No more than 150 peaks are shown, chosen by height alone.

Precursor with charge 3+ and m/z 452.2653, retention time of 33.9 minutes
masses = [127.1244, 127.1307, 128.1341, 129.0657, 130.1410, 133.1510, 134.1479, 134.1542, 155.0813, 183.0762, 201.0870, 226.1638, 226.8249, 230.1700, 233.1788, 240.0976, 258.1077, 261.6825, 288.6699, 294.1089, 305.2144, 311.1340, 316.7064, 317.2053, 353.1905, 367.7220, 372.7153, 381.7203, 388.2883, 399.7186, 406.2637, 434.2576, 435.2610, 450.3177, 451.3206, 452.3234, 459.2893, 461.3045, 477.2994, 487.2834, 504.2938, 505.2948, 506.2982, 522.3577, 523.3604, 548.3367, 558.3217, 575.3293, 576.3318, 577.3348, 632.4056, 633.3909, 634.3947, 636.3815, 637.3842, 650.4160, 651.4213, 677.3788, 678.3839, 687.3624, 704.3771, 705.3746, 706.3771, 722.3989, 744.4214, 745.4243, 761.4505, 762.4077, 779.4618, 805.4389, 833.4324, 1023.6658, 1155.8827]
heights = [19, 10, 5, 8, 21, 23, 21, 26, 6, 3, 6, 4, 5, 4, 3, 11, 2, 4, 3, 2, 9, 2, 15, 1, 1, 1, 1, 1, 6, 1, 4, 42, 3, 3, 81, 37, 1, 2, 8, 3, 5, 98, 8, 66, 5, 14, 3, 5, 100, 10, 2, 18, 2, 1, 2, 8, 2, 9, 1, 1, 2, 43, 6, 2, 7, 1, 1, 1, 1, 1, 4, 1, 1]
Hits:
  [TMTpro]-EAAEQAK[TMTpro] [99%]
Mass error: -0.6 ppm; Matched intensity: 75%; Cleavages seen: 6 of 6; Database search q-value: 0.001; Neutral mass: 1353.774 Da; Order not fixed by the main ion series: none
Assigned peaks:
127.1244	reporter ion
127.1307	reporter ion
128.1341	reporter ion
130.1410	reporter ion
133.1510	reporter ion
134.1479	reporter ion
134.1542	reporter ion
183.0762	internal AE-H2O
201.0870	internal AE
226.1638	y1²⁺
240.0976	internal EQ-H2O
258.1077	internal EQ
261.6825	y2²⁺
305.2144	cleaved tag
381.7203	y4-NH3²⁺
406.2637	a1
434.2576	b1
435.2610	b1+i
477.2994	a2
487.2834	b2-H2O
505.2948	b2
506.2982	b2+i
522.3577	y2
523.3604	y2+i
548.3367	a3
558.3217	b3-H2O
576.3318	b3
577.3348	b3+i
632.4056	y3-H2O
633.3909	y3-NH3
634.3947	y3-NH3+i
650.4160	y3
651.4213	y3+i
677.3788	a4
678.3839	a4+i
687.3624	b4-H2O
705.3746	b4
706.3771	b4+i
761.4505	y4-H2O
779.4618	y4
805.4389	a5
833.4324	b5

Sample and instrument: Proteolysis: trypsin. What were the spectra measured on? Orbitrap Fusion Lumos.